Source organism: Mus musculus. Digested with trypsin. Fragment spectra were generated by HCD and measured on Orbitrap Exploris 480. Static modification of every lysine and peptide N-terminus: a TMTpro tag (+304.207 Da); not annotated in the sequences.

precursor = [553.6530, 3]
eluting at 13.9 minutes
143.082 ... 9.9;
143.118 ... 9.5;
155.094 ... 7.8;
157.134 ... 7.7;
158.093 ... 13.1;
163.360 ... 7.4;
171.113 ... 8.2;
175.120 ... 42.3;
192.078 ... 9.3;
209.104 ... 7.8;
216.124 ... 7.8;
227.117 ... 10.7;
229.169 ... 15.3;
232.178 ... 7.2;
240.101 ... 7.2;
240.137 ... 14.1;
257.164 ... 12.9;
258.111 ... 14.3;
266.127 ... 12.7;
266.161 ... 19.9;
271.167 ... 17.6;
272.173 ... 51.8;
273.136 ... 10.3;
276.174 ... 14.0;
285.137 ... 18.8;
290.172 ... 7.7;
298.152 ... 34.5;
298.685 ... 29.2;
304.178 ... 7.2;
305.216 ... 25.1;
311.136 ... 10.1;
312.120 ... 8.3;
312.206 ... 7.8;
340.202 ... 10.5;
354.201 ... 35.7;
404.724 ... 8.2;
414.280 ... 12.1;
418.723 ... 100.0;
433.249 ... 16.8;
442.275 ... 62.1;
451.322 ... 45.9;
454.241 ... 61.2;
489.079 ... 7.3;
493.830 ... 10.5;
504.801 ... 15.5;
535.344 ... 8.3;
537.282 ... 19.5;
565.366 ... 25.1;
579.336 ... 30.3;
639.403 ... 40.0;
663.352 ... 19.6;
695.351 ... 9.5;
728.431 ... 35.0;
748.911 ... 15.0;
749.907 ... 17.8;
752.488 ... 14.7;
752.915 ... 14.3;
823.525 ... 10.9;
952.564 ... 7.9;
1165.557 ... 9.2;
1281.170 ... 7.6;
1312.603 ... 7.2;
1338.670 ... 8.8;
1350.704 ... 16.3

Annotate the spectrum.
y1+ +K (451.322); y3+ +ST (639.403); y4+ +L (752.488); y5+ +A (823.525); y6+ +E (952.564); b1+ +H (442.275); b2+ +H (579.336); b2++ (290.172); b3++ +Q (354.201); b4++ +E (418.723); b5++ +A (454.241); y2-NH3+ (535.344); a1+ (414.280); intact tag (305.216)

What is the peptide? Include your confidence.
* HHQEALSTK (90%)